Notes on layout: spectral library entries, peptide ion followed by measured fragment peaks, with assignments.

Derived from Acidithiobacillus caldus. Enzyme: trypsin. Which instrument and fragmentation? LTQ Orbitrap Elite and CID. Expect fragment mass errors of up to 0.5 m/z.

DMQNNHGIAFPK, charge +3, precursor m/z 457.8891
MZ = 153.14 h = 0.016
MZ = 171.03 h = 0.096
MZ = 199.13 h = 0.015
MZ = 219.07 h = 0.148 id = a2
MZ = 229.06 h = 0.023 id = b2-H2O
MZ = 247.10 h = 0.107 id = b2
MZ = 357.88 h = 0.016
MZ = 375.23 h = 0.034 id = b3
MZ = 376.03 h = 0.054
MZ = 386.52 h = 0.025
MZ = 419.74 h = 0.111 id = y11^3+
MZ = 424.67 h = 0.016
MZ = 430.39 h = 0.024
MZ = 432.64 h = 0.027
MZ = 436.19 h = 0.047
MZ = 438.41 h = 0.018
MZ = 440.71 h = 0.059
MZ = 442.10 h = 0.082 id = y8^2+
MZ = 443.12 h = 0.018
MZ = 446.42 h = 0.167
MZ = 447.34 h = 0.016
MZ = 448.33 h = 0.020
MZ = 449.27 h = 0.016
MZ = 462.33 h = 0.028 id = y4
MZ = 491.17 h = 0.028
MZ = 494.27 h = 0.020
MZ = 499.48 h = 0.464 id = y9^2+
MZ = 529.82 h = 0.068
MZ = 535.34 h = 0.019
MZ = 554.43 h = 0.262
MZ = 555.12 h = 0.476
MZ = 563.49 h = 1.000 id = y10^2+
MZ = 564.09 h = 0.176
MZ = 564.85 h = 0.051
MZ = 572.76 h = 0.016
MZ = 579.39 h = 0.126
MZ = 603.78 h = 0.019
MZ = 625.54 h = 0.016
MZ = 634.17 h = 0.172
MZ = 635.37 h = 0.016
Confidence: 0.99